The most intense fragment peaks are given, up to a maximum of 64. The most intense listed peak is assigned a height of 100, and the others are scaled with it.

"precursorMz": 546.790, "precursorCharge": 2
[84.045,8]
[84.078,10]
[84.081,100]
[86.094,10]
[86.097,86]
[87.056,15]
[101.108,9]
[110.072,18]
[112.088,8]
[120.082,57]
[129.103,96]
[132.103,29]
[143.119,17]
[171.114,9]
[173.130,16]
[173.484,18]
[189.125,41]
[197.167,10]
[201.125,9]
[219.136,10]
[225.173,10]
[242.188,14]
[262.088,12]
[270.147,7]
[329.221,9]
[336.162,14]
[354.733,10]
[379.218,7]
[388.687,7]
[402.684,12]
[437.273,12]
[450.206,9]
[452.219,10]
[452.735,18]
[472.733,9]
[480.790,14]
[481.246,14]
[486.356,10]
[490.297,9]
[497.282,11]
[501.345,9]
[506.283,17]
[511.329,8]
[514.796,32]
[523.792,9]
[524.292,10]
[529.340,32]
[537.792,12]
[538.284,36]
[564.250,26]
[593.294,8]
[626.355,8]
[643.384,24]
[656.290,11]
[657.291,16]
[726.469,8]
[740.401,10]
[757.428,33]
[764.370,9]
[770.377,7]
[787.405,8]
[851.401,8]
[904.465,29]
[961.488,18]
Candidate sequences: {"KLSSINNM[Oxidation]GL": "99%"}
Modifications: oxidation on M8
Formula: C45H81N13O16S
Share of listed intensity explained: 61%
Backbone bonds with an ion: 7 of 9
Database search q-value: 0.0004
From protein: Transcription factor SOX-6 (SOX6, P35712)
Species: Homo sapiens
Residues the ladder does not order: K1-L2, S4-I5
Ions assigned:
84.08  Imm-K-NH3
86.10  Imm-L/I
87.06  Imm-N
101.11  a(1)
132.10  y(1)
171.11  y(2)-H2O
173.13  int(LS-CO)
189.13  y(2)
201.13  int(LS)
242.19  b(2)
262.09  int(NM[Oxidation])
329.22  b(3)
336.16  y(3)
379.22  b(7)²⁺
450.21  y(4)
452.74  b(8)²⁺
472.73  b(9)-NH3²⁺
481.25  b(9)²⁺
501.35  a(5)
511.33  b(5)-H2O
514.80  precursor-CH4SO²⁺
529.34  b(5)
537.79  precursor-H2O²⁺
538.28  precursor-NH3²⁺
564.25  y(5)
626.36  b(6)-NH3
643.38  b(6)
740.40  b(7)-NH3
757.43  b(7)
764.37  y(7)
787.41  y(8)-CH4SO
851.40  y(8)
904.47  b(8)
961.49  b(9)

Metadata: The analysed material came from Homo sapiens. The peptides went into the measurement without being digested by a protease. Tandem mass spectra were obtained on Orbitrap Fusion by means of HCD fragmentation.